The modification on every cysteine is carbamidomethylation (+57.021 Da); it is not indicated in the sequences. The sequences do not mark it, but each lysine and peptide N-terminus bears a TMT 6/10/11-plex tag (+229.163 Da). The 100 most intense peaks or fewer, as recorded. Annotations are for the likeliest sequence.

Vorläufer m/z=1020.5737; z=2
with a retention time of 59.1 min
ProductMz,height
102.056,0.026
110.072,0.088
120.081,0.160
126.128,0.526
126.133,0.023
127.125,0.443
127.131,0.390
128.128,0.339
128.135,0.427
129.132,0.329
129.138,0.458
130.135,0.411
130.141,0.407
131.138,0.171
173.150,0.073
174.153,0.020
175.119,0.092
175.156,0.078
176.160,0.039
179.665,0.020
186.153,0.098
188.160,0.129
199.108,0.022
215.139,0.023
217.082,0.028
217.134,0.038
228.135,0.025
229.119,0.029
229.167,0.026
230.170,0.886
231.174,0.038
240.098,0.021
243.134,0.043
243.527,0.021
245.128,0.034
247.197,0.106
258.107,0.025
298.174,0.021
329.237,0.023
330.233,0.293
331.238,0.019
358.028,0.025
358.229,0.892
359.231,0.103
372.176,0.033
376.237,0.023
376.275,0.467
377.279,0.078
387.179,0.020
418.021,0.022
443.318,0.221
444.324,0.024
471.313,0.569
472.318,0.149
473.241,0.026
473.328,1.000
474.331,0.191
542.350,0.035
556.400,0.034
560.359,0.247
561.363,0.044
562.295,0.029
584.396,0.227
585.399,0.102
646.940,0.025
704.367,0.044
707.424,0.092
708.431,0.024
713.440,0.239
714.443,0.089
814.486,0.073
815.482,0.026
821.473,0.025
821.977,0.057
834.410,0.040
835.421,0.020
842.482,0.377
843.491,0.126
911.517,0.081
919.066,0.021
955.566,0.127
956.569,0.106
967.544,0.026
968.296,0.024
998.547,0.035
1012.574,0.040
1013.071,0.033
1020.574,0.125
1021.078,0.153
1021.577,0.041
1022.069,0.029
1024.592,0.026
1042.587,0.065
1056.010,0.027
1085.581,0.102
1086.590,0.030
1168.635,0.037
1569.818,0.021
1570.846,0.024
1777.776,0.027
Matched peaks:
| m/z | ion |
|---|---|
| 376.275 | y(1) |
| 473.328 | y(2) |
| 560.359 | y(3) |
| 707.424 | y(4) |
| 911.517 | y(6) |
| 998.547 | y(7) |
| 1085.581 | y(8) |
| 1569.818 | y(12) |
| 358.229 | b(1) |
| 471.313 | b(2) |
| 584.396 | b(3) |
| 713.440 | b(4) |
| 842.482 | b(5) |
| 955.566 | b(6) |
| 1042.587 | b(7) |
| 542.350 | y(3)-H2O |
| 1024.592 | b(7)-H2O |
| 1168.635 | b(9)-H2O |
| 330.233 | a(1) |
| 443.318 | a(2) |
| 556.400 | a(3) |
| 814.486 | a(5) |
| 1020.574 | precursor++ |
| 215.139 | internal-IE-CO |
| 243.134 | internal-IE |
| 372.176 | internal-IEQ(+0.98) |
| 102.056 | imm(E) |
| 120.081 | imm(F) |
| 230.170 | cleaved tag |
| 126.128 | reporter |
| 126.133 | reporter |
| 127.125 | reporter |
| 127.131 | reporter |
| 128.128 | reporter |
| 128.135 | reporter |
| 129.132 | reporter |
| 129.138 | reporter |
| 130.135 | reporter |
| 130.141 | reporter |
| 131.138 | reporter |
| 231.174 | cleaved tag M+1 |
| 331.238 | a(1) M+1 |
| 359.231 | b(1) M+1 |
| 377.279 | y(1) M+1 |
| 444.324 | a(2) M+1 |
| 472.318 | b(2) M+1 |
| 474.331 | y(2) M+1 |
| 561.363 | y(3) M+1 |
| 585.399 | b(3) M+1 |
| 708.431 | y(4) M+1 |
| 714.443 | b(4) M+1 |
| 843.491 | b(5) M+1 |
| 956.569 | b(6) M+1 |
| 1021.078 | precursor++ M+1 |
| 1021.577 | precursor++ M+2 |
| 1086.590 | y(8) M+1 |
Candidate: QIIEQ(+0.98)LSSGFFSPK (99%)
Elemental formula: C89[13C]8H152N18[15N]2O27; Monoisotopic mass: 2039.1345 Da; Share of listed intensity explained: 87%; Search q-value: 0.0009; Neutral mass: 2039.133 Da; Order not shown by the fragments: G9-F10

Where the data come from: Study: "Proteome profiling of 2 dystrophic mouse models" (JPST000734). The sample analysed here came from Mus musculus. Conditions of this sample: strain: C57BL/6 background; material: tibialis anterior muscle; health: mixed: healthy and Duchenne muscular dystrophy models; multiplexed genotypes: wild type, mdx, mdx52 (3 mice each); fraction: IEF fraction 53. Proteins were digested with trypsin. The mass spectrometer used was Q Exactive, with HCD as the fragmentation method.